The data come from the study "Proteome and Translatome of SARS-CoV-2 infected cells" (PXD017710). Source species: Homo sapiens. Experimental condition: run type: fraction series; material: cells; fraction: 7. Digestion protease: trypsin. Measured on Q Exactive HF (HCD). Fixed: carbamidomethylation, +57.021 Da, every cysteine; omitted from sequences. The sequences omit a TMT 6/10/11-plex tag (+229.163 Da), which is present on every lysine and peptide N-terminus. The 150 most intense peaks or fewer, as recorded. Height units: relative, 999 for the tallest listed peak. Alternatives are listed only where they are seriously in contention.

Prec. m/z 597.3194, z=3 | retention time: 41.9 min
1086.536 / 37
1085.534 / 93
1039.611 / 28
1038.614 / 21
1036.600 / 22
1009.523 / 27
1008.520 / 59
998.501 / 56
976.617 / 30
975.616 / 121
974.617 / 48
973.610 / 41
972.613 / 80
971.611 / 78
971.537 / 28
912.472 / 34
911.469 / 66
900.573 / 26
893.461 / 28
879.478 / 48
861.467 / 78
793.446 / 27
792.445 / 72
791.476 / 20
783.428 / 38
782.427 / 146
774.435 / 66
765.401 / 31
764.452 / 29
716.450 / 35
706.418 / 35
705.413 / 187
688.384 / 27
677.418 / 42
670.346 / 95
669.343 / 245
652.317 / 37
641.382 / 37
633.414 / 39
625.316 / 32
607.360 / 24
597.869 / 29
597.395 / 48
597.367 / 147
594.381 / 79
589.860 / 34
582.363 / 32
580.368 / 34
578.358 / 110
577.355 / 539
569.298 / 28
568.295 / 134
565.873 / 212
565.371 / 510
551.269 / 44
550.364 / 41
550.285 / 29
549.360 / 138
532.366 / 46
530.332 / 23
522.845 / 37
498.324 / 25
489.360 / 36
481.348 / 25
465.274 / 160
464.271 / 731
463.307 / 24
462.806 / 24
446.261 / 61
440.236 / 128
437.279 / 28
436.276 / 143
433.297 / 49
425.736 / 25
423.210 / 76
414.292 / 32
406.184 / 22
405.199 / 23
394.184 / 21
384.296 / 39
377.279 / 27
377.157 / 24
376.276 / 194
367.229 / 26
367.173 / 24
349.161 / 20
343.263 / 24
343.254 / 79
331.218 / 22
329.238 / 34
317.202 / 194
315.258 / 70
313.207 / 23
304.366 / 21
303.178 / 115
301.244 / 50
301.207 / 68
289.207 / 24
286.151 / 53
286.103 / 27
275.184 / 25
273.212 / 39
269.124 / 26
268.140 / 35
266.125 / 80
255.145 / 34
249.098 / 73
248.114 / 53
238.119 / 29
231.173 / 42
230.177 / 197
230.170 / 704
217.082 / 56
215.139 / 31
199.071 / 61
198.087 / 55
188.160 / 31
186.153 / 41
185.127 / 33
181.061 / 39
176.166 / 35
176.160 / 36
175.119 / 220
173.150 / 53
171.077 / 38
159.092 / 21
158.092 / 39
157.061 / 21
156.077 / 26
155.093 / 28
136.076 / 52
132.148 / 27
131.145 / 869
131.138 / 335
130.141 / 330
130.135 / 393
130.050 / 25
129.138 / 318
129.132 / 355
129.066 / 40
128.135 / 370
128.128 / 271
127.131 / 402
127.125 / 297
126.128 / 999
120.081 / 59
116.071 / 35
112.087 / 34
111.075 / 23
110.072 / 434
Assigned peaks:
  126.128 reporter ion
  131.145 reporter ion
  464.271 b(2)
  230.170 whole tag
  577.355 b(3)
  110.072 H immonium
  127.131 reporter ion
  130.135 reporter ion
  128.135 reporter ion
  129.132 reporter ion
  131.138 reporter ion
  130.141 reporter ion
  129.138 reporter ion
  127.125 reporter ion
  128.128 reporter ion
  669.343 y(5)
  175.119 y(1)
  317.202 b(1)
  705.413 b(4)
  465.274 b(2) isotope
  782.427 y(6)
  436.276 a(2)
  549.360 a(3)
  568.295 y(4)
  440.236 y(3)
  303.178 y(2)
  578.358 b(3) isotope
  670.346 y(5) isotope
  1085.534 y(9)
  266.125 QH internal
  861.467 b(6)-H2O
  423.210 y(3)-NH3
  792.445 b(5)
  911.469 y(7)
  774.435 b(5)-H2O
  199.071 SE-H2O internal
  446.261 b(2)-H2O
  120.081 F immonium
  1008.520 b(7)
  217.082 SE internal
  998.501 y(8)
  286.151 y(2)-NH3
  879.478 b(6)
  551.269 y(4)-NH3
  231.173 whole tag isotope
  677.418 a(4)
  550.364 a(3) isotope
  158.092 y(1)-NH3
  783.428 y(6) isotope
  652.317 y(5)-NH3
  1086.536 y(9) isotope
  706.418 b(4) isotope
  912.472 y(7) isotope
  112.087 R-NH3 immonium
  765.401 y(6)-NH3
  215.139 LT internal
  550.285 y(4)-H2O
  764.452 a(5)
  893.461 y(7)-H2O
  437.279 a(2) isotope
  569.298 y(4) isotope
  688.384 b(4)-NH3
  793.446 b(5) isotope
  1009.523 b(7) isotope
  132.148 reporter ion isotope
  289.207 a(1)
  367.173 TQH internal
  405.199 y(10) 3+
  111.075 H immonium isotope
  394.184 QHQ internal
  349.161 TQH-H2O internal
Candidate: SFIQSSELTQHQR, high, 99%
PTMs: only the fixed ones
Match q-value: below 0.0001
Source protein: Zinc finger protein 629 (ZNF629, Q9UEG4)
Precursor neutral mass: 1788.936 Da
Stretches of unproven order: none